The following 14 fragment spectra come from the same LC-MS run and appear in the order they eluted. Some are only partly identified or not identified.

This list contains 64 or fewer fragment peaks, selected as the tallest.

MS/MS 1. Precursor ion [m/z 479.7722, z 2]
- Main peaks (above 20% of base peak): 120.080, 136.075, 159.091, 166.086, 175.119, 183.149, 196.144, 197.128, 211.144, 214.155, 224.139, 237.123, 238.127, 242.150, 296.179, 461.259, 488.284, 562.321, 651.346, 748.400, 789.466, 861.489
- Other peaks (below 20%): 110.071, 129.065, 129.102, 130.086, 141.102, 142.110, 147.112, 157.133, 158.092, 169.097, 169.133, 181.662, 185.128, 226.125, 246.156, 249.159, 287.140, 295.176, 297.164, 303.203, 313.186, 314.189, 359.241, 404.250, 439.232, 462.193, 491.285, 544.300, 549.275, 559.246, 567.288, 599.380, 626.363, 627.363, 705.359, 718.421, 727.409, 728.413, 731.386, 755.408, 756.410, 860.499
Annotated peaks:
y7 748.400
a2 183.149
y8 861.489
y6 562.321
b2 211.144
immonium W 159.091
y5 491.285
y1 147.112
y1-18 129.102
y3 303.203
y1-17 130.086
y4 404.250
Top candidate: PLWASTGVK
Assignment confidence: 99%
Matched intensity: 29%
Protein: Transaldolase (tal, P9WG33)
Position in protein: 268-276
Species: Mycobacterium tuberculosis
Order not shown by the fragments: G7-V8

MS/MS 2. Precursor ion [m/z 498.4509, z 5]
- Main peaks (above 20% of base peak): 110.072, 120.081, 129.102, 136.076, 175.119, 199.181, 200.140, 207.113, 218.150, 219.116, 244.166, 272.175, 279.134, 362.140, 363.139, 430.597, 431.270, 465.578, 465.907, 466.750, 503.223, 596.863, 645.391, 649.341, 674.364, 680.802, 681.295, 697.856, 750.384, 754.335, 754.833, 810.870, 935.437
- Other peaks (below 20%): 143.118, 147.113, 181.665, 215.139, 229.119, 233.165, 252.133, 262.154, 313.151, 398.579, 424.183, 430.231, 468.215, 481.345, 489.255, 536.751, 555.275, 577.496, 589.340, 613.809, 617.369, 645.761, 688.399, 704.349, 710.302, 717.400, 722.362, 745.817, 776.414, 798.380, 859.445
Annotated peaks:
immonium F 120.081
y12^2 isotope 754.833
y1-18 129.102
y12^2 754.335
y11^2 680.802
y2 218.150
y12^3 503.223
immonium H 110.072
b2 200.140
y13^2 810.870
y8 935.437
y1 147.113
y6-17 710.302
y7 798.380
y9^2 536.751
internal PSGAEL 555.275
y12-17^2 745.817
y8^2 468.215
internal PSGA 313.151
Top candidate: AKLPSGAELLFC[Carbamidomethyl]QHHANEHEAK as its M+1 isotope
Assignment confidence: 90%
Matched intensity: 31%
Order not shown by the fragments: A1-K2, L3-L9, C12-Q13, A16-E20

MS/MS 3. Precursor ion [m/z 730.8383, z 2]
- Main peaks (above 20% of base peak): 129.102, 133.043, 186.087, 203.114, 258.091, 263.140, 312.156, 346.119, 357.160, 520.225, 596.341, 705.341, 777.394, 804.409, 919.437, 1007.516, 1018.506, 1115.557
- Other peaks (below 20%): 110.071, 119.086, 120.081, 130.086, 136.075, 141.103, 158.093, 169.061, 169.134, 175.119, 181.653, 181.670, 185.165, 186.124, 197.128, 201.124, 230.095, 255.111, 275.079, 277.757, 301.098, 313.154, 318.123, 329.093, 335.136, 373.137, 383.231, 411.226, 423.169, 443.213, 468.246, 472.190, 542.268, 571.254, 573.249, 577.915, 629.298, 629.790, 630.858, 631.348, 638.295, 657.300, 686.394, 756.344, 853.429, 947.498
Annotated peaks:
y10 1115.557
internal C[Carbamidomethyl]P 258.091
y4 520.225
y2 263.140
b3 346.119
immonium C(cam) 133.043
y8 919.437
y6 705.341
internal PVDVGK 596.341
internal PVD 312.156
y7 804.409
b2 186.087
internal C[Carbamidomethyl]PV 357.160
y9 1018.506
internal PV-28 169.134
b2-17 169.061
internal PVDV 411.226
a3 318.123
internal C[Carbamidomethyl]PVD 472.190
y11-18^2 629.298
internal GK 186.124
internal PV 197.128
internal C[Carbamidomethyl]P-28 230.095
y11^2 638.295
b3-17 329.093
internal PVDVG 468.246
y3 423.169
y11-17^2 629.790
a2 158.093
internal NC[Carbamidomethyl] 275.079
immonium F 120.081
Top candidate: ANC[Carbamidomethyl]PVDVGKPC[Carbamidomethyl]PF
Assignment confidence: 99%
Matched intensity: 72%
Protein: Probable PhiRv1 phage protein (Rv1580c, O06610)
Position in protein: 60-72
Species: Mycobacterium tuberculosis
Order not shown by the fragments: A1-N2, G8-K9, P12-F13

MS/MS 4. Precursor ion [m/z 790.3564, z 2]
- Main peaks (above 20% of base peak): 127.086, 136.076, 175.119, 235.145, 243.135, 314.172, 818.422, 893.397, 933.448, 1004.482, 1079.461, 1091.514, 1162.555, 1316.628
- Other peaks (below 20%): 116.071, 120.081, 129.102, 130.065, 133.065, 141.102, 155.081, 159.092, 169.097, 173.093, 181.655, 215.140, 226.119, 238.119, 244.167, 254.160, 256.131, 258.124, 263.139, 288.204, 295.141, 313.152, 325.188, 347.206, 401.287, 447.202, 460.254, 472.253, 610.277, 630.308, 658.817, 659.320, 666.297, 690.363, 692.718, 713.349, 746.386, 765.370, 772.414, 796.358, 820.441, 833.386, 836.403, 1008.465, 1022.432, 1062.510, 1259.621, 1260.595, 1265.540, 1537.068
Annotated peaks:
y8 893.397
y10 1079.461
b2 243.135
y1 175.119
b3 314.172
immonium W 159.092
y5 610.277
y11 1265.540
a2 215.140
y9 1022.432
y8^2 447.202
immonium F 120.081
Top candidate: LEAWGEPGEGAC[Carbamidomethyl]FR as its M+1 isotope
Assignment confidence: 99%
Matched intensity: 26%
Protein: Sensor histidine kinase MtrB (mtrB, P9WGK9)
Position in protein: 499-512
Species: Mycobacterium tuberculosis
Order not shown by the fragments: L1-E2, P7-E9, G10-F13

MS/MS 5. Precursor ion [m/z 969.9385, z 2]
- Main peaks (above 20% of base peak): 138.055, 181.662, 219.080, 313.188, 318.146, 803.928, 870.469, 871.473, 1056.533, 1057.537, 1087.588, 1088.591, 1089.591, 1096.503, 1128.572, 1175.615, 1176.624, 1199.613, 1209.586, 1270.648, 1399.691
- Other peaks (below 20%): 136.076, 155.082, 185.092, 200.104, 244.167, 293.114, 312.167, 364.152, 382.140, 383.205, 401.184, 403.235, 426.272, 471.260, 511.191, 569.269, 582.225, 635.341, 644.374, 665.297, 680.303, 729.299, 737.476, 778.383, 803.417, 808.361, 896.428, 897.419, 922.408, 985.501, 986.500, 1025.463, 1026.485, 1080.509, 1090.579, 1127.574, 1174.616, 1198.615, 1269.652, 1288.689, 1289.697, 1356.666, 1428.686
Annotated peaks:
b3-64 318.146
y11 1096.503
y12 1209.586
b2 219.080
internal YEA 364.152
y10 1025.463
y6 569.269
y9 896.428
y13 1356.666
y3 312.167
b6-64 665.297
immonium Y 136.076
b2-64 155.082
b4 511.191
y7-17 680.303
y8-17 808.361
internal AFLA 403.235
y4 383.205
b7-64 778.383
b6 729.299
b3 382.140
b5 582.225
Top candidate: AM[Oxidation]YEAFLAEAQQGEAHVG as its M+1 isotope
Assignment confidence: 99%
Matched intensity: 28%
Protein: HTH-type transcriptional regulatory protein RaaS (raaS, O86312)
Position in protein: 195-212
Species: Mycobacterium tuberculosis
Order not shown by the fragments: A1-M2, A10-Q12, G13-E14, H16-G18

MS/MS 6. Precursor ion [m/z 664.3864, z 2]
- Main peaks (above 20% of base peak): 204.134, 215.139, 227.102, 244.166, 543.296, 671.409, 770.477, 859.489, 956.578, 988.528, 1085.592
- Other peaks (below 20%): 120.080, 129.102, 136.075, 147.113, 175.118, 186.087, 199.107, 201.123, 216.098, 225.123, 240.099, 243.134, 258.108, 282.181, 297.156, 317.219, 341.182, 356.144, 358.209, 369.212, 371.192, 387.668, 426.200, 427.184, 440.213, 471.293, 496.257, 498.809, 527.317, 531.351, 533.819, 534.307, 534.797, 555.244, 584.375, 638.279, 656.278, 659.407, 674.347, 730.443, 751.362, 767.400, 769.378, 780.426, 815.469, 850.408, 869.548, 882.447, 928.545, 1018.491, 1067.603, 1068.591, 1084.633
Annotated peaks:
y7 770.477
y6 671.409
y9 956.578
a2 215.139
y2 244.166
b2 243.134
y3 358.209
y10-17^2 534.307
y8 869.548
y10-18^2 533.819
y10 1084.633
b3 371.192
y10-17 1067.603
y1-18 129.102
y1 147.113
y4 471.293
b2-18 225.123
b4-18 440.213
y5 584.375
y3-17 341.182
Top candidate: LEQSVVSLLNPK as its M+1 isotope
Assignment confidence: 99%
Matched intensity: 38%
Protein: Probable DNA polymerase III (Epsilon subunit) DnaQ (dnaQ, O69678)
Position in protein: 47-58
Species: Mycobacterium tuberculosis
Order not shown by the fragments: L1-E2

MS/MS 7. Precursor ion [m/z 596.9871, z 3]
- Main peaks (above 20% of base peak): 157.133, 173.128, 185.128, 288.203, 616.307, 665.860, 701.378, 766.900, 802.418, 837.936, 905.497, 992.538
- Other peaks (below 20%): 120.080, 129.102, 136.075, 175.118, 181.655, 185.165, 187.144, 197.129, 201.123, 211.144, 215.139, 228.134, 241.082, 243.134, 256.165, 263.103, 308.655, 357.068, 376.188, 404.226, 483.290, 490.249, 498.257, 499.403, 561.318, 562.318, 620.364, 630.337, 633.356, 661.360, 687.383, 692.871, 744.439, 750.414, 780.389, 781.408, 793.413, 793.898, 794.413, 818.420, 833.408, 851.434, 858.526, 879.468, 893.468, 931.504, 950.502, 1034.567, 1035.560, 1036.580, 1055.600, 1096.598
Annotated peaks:
y15^2 802.418
y13^2 701.378
y16^2 837.936
y14^2 766.900
internal LS-28 173.128
y12^2 665.860
b2 185.128
a2 157.133
y1 175.118
b3 256.165
internal LS 201.123
y11^2 630.337
y6 661.360
y15-17^2 793.898
internal TL 215.139
y15-18^2 793.413
y13-17^2 692.871
internal TL-18 197.129
internal TL-28 187.144
Top candidate: LAAMAAVRDEVNTLSAR as its M+1 isotope
Assignment confidence: 99%
Matched intensity: 47%
Protein: Chromosome partition protein Smc (smc, P9WGF3)
Position in protein: 884-900
Species: Mycobacterium tuberculosis
Order not shown by the fragments: V7-V11, N12-A16

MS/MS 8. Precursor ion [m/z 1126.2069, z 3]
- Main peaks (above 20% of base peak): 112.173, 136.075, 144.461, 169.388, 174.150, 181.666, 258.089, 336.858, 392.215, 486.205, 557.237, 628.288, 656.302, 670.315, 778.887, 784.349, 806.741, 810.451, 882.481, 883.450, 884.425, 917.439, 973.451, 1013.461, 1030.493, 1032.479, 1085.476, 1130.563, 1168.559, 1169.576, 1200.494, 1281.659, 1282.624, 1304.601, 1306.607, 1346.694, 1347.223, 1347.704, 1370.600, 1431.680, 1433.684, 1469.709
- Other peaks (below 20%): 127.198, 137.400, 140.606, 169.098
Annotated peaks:
y7 784.349
y9 1030.493
immonium Y 136.075
y14 1431.680
y4 392.215
y6 670.315
y9-17 1013.461
b11 1168.559
b7 810.451
b12 1281.659
Top candidate: VPHLTYVGDADIGEYSNIGASSVFVNYDGTSK as its M+1 isotope
Assignment confidence: 90%
Matched intensity: 29%
Protein: Bifunctional protein GlmU (glmU, P9WMN3)
Position in protein: 372-403
Species: Mycobacterium tuberculosis
Order not shown by the fragments: V1-V7, G8-D11, G13-I18, G19-V23, F24-V25, Y27-D28, G29-K32

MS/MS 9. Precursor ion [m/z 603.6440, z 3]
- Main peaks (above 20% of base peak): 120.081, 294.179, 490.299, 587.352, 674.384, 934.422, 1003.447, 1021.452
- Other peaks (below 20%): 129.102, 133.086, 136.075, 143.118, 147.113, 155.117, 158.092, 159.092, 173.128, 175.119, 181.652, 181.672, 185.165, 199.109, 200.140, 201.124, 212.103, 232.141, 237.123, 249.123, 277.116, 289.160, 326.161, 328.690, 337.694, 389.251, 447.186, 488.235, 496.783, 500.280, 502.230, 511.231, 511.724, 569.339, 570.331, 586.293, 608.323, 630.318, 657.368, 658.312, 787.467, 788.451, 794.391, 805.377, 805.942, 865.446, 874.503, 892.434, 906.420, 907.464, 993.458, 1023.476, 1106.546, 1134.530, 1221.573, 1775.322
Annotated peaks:
y5 587.352
y6 674.384
y5^2 294.179
b7 1021.452
y4 490.299
immonium F 120.081
b6 934.422
b7-18 1003.447
y8 874.503
b5 805.377
y1 175.119
b4 658.312
internal SL 201.124
y7 787.467
b8 1134.530
internal SL-28 173.128
a8 1106.546
b7^2 511.231
y3 389.251
immonium W 159.092
y6^2 337.694
y5-17 570.331
y6-18^2 328.690
internal EF 277.116
b7-18^2 502.230
a7 993.458
a4 630.318
b9 1221.573
y1-17 158.092
y5-18 569.339
internal EF-28 249.123
b2-17 326.161
internal PT 199.109
Top candidate: WRWEFESLSPTLTR as its M+1 isotope
Assignment confidence: 99%
Matched intensity: 75%
Protein: Uncharacterized protein Rv0088 (Rv0088, P9WM73)
Position in protein: 162-175
Species: Mycobacterium tuberculosis
Order not shown by the fragments: W1-E4, L12-T13

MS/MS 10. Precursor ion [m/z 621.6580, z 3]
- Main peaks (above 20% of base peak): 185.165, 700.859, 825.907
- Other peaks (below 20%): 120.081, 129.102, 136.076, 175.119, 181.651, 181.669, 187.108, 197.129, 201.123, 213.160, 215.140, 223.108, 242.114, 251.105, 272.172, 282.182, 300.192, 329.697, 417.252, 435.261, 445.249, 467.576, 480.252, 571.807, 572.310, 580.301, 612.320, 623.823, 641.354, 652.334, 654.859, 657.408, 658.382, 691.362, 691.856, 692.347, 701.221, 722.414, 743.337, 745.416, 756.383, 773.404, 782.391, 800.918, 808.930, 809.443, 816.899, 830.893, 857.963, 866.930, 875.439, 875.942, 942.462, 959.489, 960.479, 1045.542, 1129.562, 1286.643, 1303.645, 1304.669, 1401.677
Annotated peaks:
y14^2 825.907
y12^2 700.859
a2 185.165
y15^2 isotope 875.942
y15^2 875.439
b2 213.160
y5 658.382
y13^2 782.391
y12-17^2 692.347
b3-18 282.182
y11^2 652.334
immonium Y 136.076
b3 300.192
internal SY-28 223.108
y2 272.172
y1 175.119
y10^2 623.823
y6 773.404
y14-18^2 816.899
y7-17 942.462
y12-18^2 691.856
y7 959.489
y5^2 329.697
internal VS 187.108
y15-17^2 866.930
internal SY 251.105
y6-17 756.383
y5-17 641.354
internal PGS 242.114
y11 1303.645
y9^2 580.301
internal SL 201.123
y11-17 1286.643
y7^2 480.252
b4-18 445.249
Top candidate: IVSYPGSSLWDMVRPR
Assignment confidence: 99%
Matched intensity: 85%
Protein: Possible protease IV SppA (Endopeptidase IV) (Signal peptide peptidase) (sppA, P95072)
Position in protein: 562-577
Species: Mycobacterium tuberculosis
Order not shown by the fragments: S8-L9, M12-R14

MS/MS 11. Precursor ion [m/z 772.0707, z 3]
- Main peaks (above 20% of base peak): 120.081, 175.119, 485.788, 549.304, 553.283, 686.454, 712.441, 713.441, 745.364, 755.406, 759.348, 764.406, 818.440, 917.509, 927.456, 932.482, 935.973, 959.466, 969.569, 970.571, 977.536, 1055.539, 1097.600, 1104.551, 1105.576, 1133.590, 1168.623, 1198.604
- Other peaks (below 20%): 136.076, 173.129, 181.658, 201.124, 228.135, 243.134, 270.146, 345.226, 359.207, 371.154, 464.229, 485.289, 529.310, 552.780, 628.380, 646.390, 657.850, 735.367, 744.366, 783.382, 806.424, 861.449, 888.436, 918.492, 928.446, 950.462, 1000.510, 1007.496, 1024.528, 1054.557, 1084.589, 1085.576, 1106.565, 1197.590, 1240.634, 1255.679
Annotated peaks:
y11 1097.600
y1 175.119
y11^2 549.304
b12-18 1198.604
y12 1168.623
b7 759.348
y4-17^2 228.135
y3 359.207
y5 529.310
y13 1255.679
internal PGTD 371.154
y6 628.380
Top candidate: M[Oxidation]SIAGPWVSISAPGTDVVGLSPR as its M+1 isotope
Assignment confidence: 55%
Could also be: MSIAGPW[Oxidation]VSISAPGTDVVGLSPR as its M+1 isotope 30%
Protein: Mycosin-5 (mycP5, O53945)
Position in protein: 422-444
Species: Mycobacterium tuberculosis

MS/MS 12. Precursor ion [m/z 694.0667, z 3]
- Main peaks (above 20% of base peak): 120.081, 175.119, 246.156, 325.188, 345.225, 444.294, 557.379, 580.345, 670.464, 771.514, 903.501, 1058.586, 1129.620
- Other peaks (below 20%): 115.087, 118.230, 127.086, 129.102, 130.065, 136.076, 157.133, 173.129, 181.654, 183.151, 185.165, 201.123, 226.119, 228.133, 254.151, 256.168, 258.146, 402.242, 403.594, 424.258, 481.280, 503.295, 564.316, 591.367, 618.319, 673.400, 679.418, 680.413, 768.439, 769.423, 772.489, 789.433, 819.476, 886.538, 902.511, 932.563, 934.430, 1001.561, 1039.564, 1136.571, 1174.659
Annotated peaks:
y5 557.379
y10 1058.586
y4 444.294
y11 1129.620
internal PQV 325.188
b6 580.345
y1 175.119
y7 771.514
y3 345.225
y6 670.464
y18-18^2 903.501
y2 246.156
internal PQ 226.119
internal PQVV 424.258
y9 1001.561
b5 481.280
y8 886.538
b9-18 819.476
b7 679.418
b3 256.168
b10-18 932.563
internal VGT 258.146
a2 115.087
internal QV 228.133
Top candidate: AALPQVVGTIAGDDTILVVAR as its M+1 isotope
Assignment confidence: 99%
Matched intensity: 63%
Protein: Arginine repressor (argR, P9WPY9)
Position in protein: 134-154
Species: Mycobacterium tuberculosis
Order not shown by the fragments: A1-L3, P4-Q5, G8-I10

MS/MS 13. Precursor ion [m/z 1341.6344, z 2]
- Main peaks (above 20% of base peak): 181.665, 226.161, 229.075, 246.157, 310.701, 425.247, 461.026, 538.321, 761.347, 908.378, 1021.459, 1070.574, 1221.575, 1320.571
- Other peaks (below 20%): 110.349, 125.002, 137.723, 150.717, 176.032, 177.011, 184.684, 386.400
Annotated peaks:
y2 246.157
b4-17 425.247
y7 761.347
y11 1221.575
y8 908.378
y9 1021.459
Top candidate: QVTLDDAAAADELFSILM[Oxidation]GEDVDAR as its M+1 isotope
Assignment confidence: 60%

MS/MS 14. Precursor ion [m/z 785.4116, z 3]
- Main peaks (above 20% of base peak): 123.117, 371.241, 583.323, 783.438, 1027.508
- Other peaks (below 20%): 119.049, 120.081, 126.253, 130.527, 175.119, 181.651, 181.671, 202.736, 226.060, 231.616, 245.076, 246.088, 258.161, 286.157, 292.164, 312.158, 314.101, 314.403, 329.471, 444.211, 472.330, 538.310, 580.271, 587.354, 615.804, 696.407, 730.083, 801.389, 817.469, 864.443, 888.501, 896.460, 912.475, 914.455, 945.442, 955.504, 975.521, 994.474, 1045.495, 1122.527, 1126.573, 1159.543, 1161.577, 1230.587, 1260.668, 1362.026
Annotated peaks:
y7 817.469
y11 1161.577
y1 175.119
y18^2 955.504
y5 587.354
y12 1260.668
y9 975.521
b10 994.474
y8 888.501
y4 472.330
b5 444.211
Top candidate: ASPTSPPEQVVVDASAMVDLLAR as its M+1 isotope
Assignment confidence: 90%
Matched intensity: 13%
Protein: Ribonuclease VapC3 (vapC3, P9WFB7)
Position in protein: 3-25
Species: Mycobacterium tuberculosis
Order not shown by the fragments: A1-S5, P6-V10, D13-A14, M17-V18, L20-A22

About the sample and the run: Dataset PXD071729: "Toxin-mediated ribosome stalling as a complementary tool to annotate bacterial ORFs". Organism(s): Mycobacterium tuberculosis H37Rv. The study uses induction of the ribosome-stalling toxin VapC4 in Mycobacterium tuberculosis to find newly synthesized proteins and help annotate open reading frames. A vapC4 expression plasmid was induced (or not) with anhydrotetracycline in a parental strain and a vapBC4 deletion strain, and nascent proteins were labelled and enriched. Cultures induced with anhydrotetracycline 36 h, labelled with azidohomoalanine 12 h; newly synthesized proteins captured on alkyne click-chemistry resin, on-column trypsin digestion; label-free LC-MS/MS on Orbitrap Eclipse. Protease for the digest: trypsin. Instrument | Orbitrap Eclipse.